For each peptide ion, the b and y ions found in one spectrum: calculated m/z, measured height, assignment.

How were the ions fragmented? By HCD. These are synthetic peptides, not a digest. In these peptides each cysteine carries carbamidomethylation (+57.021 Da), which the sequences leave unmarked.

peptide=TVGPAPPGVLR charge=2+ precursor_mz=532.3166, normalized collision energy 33
175.119 7 y1
201.123 15 b2
258.145 4 b3
271.176 5 y5++
288.203 2 y2
319.703 100 y6++
355.221 1 y7++
403.748 7 y8++
432.259 8 y9++
444.293 2 y4
541.346 26 y5
638.398 75 y6
709.436 20 y7
806.488 15 y8
863.510 77 y9

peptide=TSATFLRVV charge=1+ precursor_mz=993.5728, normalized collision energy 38
189.087 48 b2
217.155 14 y2
260.124 62 b3
361.172 90 b4
373.256 29 y3
486.340 27 y4
508.240 29 b5
621.324 24 b6
633.408 22 y5
734.456 10 y6
777.425 100 b7
805.493 10 y7
876.494 17 b8
892.525 22 y8

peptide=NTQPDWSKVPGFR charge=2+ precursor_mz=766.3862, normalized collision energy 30
175.119 5 y1
216.098 13 b2
344.156 12 b3
379.209 2 y3
476.262 58 y4
488.772 4 y8++
546.285 2 y9++
556.236 2 b5
575.330 12 y5
594.812 53 y10++
658.841 6 y11++
703.425 6 y6
709.365 7 y12++
742.315 2 b6
790.457 17 y7
976.536 18 y8
1056.511 13 b9
1091.563 6 y9
1188.616 100 y10
1316.675 3 y11

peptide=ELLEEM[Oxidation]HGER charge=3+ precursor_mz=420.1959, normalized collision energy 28
175.119 19 y1
243.134 36 b2
249.625 13 y4++
304.162 7 y2
323.142 19 y5++
361.183 41 y3
387.664 43 y6++
452.185 100 y7++
498.242 40 y4
508.727 96 y8++
645.277 13 y5
774.320 16 y6
903.362 11 y7

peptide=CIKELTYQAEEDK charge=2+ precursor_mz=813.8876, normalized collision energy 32
147.113 42 y1
262.140 67 y2
274.122 70 b2
391.182 38 y3
402.217 21 b3
454.731 3 b7++
518.760 11 b8++
520.225 34 y4
531.260 64 b4
554.279 5 b9++
591.262 66 y5
644.344 28 b5
677.330 84 y11++
719.321 30 y6
733.872 7 y12++
745.391 21 b6
882.384 60 y7
908.455 11 b7
983.432 95 y8
1036.513 7 b8
1096.516 87 y9
1107.550 9 b9
1225.558 100 y10
1236.593 8 b10
1353.653 81 y11
1365.635 5 b11
1480.662 6 b12

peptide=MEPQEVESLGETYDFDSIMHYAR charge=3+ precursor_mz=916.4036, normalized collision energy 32
175.119 48 y1
246.156 38 y2
261.090 38 b2
273.643 18 y4++
339.163 12 y5++
409.219 63 y3
439.221 16 y7++
496.735 7 y8++
546.278 79 y4
570.269 22 y9++
627.782 14 y10++
677.319 96 y5
709.314 18 y11++
714.313 11 b6
759.838 27 y12++
790.403 25 y6
852.870 52 y14++
877.435 100 y7
909.412 15 y15++
952.928 37 y16++
992.462 71 y8
1017.449 18 y17++
1066.983 15 y18++
1131.505 29 y19++
1139.530 79 y9
1244.060 14 y21++
1254.557 82 y10
1417.620 42 y11
1518.668 34 y12
1647.711 7 y13
1704.732 32 y14

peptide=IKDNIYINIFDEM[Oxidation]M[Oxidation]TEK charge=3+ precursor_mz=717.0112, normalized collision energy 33
147.113 20 y1
242.186 13 b2
276.155 11 y2
336.141 2 y5++
357.213 11 b3
374.205 7 b6++
377.203 29 y3
430.747 1 b7++
471.256 37 b4
487.769 7 b8++
524.238 29 y4
531.710 11 y8++
584.340 60 b5
671.274 27 y5
747.404 100 b6
800.316 40 y6
860.488 52 b7
915.343 92 y7
974.531 100 b8
1062.412 74 y8
1087.615 19 b9
1175.496 9 y9
1289.539 4 y10

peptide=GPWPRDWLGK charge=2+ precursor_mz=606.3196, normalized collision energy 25
147.113 42 y1
155.081 27 b2
204.134 86 y2
317.218 18 y3
341.161 34 b3
436.243 9 y7++
503.298 58 y4
504.756 9 b8++
529.283 23 y8++
533.267 5 b9++
577.809 23 y9++
594.315 6 b5
618.325 3 y5
709.342 63 b6
774.426 5 y6
871.478 100 y7
895.421 17 b7
1008.505 88 b8
1057.558 22 y8
1065.526 42 b9